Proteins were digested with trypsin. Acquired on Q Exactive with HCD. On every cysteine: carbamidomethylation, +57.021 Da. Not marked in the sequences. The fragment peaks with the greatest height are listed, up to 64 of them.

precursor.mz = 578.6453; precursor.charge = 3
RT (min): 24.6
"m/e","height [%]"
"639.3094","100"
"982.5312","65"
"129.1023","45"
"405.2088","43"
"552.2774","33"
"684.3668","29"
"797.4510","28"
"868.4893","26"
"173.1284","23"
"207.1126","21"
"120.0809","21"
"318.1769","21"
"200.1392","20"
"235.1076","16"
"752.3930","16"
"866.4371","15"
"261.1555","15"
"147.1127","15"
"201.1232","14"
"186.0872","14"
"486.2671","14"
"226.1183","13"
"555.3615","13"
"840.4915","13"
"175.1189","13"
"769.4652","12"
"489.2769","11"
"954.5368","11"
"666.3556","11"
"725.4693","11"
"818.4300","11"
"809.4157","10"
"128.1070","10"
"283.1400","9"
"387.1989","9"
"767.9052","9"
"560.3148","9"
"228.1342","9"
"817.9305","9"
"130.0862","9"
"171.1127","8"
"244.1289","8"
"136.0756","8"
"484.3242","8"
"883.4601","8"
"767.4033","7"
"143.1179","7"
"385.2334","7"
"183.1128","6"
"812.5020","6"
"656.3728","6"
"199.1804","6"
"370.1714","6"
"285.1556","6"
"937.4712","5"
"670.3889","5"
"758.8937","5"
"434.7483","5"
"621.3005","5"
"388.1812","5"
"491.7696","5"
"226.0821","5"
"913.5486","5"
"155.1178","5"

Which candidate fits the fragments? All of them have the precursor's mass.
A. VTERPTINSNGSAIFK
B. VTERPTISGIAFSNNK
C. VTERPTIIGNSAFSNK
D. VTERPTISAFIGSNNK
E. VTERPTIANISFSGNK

The answer is VTERPTIANISFSGNK, option E.

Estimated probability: 0.99
Assigned peaks: 120.0809 is F immonium, 129.1023 is y1-H2O+, 130.0862 is y1-NH3+, 147.1127 is y1+, 173.1284 is a2+, 183.1128 is b2-H2O+, 186.0872 is int AN, 200.1392 is int NI-CO, 201.1232 is b2+, 207.1126 is int SF-CO, 228.1342 is int NI, 235.1076 is int SF, 244.1289 is y2-NH3+, 261.1555 is y2+, 318.1769 is y3+, 387.1989 is y4-H2O+, 388.1812 is y4-NH3+, 405.2088 is y4+, 434.7483 is b8++, 486.2671 is b4+, 491.7696 is b9++, 552.2774 is y5+, 621.3005 is y6-H2O+, 639.3094 is y6+, 656.3728 is a6+, 666.3556 is b6-H2O+, 684.3668 is b6+, 752.3930 is y7+, 758.8937 is y14-NH3++, 767.4033 is y14++, 767.9052 is y14++ iso1, 797.4510 is b7+, 809.4157 is y15-NH3++, 817.9305 is y15++, 818.4300 is y15++ iso1, 840.4915 is a8+, 866.4371 is y8+, 868.4893 is b8+, 937.4712 is y9+, 954.5368 is a9+, 982.5312 is b9+
Likely also present: ENTSGIAPLVR, charge 2, m/z 578.82; its peaks: 175.1189 is y1+, 484.3242 is y4+, 555.3615 is y5+, 725.4693 is y7+, 812.5020 is y8+, 913.5486 is y9+